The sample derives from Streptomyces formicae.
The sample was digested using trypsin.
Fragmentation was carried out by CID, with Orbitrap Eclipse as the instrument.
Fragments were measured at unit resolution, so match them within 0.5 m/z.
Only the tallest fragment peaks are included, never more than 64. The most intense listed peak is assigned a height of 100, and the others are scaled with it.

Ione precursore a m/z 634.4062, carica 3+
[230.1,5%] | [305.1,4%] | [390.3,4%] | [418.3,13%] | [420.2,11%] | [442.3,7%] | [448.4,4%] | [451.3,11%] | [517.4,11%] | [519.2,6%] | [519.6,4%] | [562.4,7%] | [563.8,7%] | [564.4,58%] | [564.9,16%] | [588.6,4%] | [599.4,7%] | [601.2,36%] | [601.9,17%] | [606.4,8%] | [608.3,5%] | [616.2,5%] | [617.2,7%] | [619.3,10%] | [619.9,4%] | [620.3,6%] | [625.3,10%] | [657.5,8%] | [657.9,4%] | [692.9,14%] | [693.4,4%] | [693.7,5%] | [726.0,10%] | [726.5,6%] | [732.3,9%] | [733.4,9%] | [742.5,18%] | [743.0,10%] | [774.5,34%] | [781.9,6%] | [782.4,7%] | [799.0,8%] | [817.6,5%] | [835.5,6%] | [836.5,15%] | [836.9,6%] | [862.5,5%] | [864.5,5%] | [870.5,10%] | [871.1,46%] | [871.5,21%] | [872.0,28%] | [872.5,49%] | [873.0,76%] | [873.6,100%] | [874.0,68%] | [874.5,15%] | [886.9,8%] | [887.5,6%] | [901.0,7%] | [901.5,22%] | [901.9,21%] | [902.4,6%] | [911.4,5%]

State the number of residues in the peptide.
Length: 9 residues.

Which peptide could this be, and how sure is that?
[TMTpro]-LVAGEPFK[TMTpro]K[TMTpro]
Estimated probability: 0.99

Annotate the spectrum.
390.3 (a1), 418.3 (b1), 442.3 (y2 2+), 451.3 (y1), 517.4 (b2), 564.4 (y4 2+), 657.5 (y6 2+), 692.9 (y7 2+), 726.0 (b8 2+), 733.4 (y8-H2O 2+), 742.5 (y8 2+), 774.5 (b5), 871.5 (b6)